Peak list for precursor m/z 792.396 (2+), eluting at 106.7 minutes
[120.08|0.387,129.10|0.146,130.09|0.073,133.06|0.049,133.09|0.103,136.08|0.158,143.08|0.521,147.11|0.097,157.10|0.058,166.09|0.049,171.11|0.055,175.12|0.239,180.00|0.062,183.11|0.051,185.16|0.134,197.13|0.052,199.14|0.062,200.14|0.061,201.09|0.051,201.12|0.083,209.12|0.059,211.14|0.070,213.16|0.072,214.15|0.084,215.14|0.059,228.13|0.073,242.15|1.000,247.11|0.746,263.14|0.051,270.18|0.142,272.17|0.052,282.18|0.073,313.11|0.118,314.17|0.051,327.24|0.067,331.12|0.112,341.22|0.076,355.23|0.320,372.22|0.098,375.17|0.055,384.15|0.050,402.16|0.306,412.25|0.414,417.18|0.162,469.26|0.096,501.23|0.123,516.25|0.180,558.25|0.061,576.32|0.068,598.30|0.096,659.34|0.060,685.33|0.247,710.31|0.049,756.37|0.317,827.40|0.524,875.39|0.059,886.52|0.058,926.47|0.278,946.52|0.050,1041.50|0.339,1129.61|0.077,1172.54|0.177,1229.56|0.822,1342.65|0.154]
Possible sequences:
  [Carbamyl]-VVIGMDVAASEFFR (90%)
Modified residues: carbamylation on the N-terminus | Chemical formula: C71H110N18O21S | Cleavages seen: 12 of 13 | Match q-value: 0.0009 | Source protein: Alpha-enolase (ENO1, P06733) | Organism: Homo sapiens | Precursor neutral mass: 1582.777 Da
Interpreted peaks:
175.12  y1+
469.26  y3+
598.30  y4+
685.33  y5+
756.37  y6+
827.40  y7+
926.47  y8+
1041.50  y9+
1172.54  y10+
1229.56  y11+
1342.65  y12+
143.08  b1+
242.15  b2+
355.23  b3+
412.25  b4+
214.15  a2+
327.24  a3+
171.11  internal-IG
185.16  internal-VI-CO
213.16  internal-VI
270.18  internal-VIG
417.18  internal-IGMD
120.08  imm. F

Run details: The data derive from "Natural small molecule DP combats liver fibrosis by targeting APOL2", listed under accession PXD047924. Species sampled: Homo sapiens. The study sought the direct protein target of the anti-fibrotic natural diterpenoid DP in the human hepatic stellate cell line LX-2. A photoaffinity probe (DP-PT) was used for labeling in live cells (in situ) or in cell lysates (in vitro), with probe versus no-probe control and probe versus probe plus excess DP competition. Recorded for this sample: strain: LX-2; material: hepatic stellate cell lysate (in vitro labeling); comparison: 10 µM DP-PT probe versus 10 µM DP-PT probe plus 50 µM DP. The proteins had been digested by trypsin. Tandem mass spectra were obtained on Q Exactive by means of HCD fragmentation.